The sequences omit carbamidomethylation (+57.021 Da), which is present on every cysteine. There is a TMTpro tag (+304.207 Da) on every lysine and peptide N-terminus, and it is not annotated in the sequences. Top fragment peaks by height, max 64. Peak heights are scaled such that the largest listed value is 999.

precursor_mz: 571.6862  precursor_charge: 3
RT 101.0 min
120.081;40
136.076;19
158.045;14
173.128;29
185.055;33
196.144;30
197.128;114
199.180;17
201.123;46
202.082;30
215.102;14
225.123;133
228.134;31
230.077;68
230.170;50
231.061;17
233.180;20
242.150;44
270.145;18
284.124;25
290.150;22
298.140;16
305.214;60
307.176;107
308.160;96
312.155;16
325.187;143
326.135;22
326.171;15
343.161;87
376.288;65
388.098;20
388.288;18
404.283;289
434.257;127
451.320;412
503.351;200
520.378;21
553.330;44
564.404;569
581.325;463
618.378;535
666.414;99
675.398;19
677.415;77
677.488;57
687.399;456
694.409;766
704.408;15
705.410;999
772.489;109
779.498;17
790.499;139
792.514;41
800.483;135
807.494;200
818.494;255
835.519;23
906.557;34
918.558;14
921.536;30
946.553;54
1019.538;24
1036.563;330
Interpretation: EFIINDILK
Probability correct: 99%
PTMs: only the fixed ones; Molecular formula: C68[13C]14H135N13[15N]4O21; Calculated mass: 1712.0370 Da; Precursor error: -0.1 ppm; Bonds covered: 8 of 8; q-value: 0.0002; Neutral mass: 1712.037 Da
Annotated peaks: 451.320 = y1 | 564.404 = y2 | 677.488 = y3 | 792.514 = y4 | 906.557 = y5 | 434.257 = b1 | 581.325 = b2 | 694.409 = b3 | 807.494 = b4 | 921.536 = b5 | 1036.563 = b6 | 1019.538 = b6-NH3 | 553.330 = a2 | 666.414 = a3 | 779.498 = a4 | 202.082 = int ND-CO | 228.134 = int IN | 230.077 = int ND | 343.161 = int IND | 120.081 = imm F | 305.214 = intact tag

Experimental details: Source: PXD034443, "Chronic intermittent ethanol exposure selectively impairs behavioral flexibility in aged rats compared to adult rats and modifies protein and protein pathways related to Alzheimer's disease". The origin of the sample is Rattus norvegicus. The digesting enzyme was trypsin. Acquisition instrument: Q Exactive HF.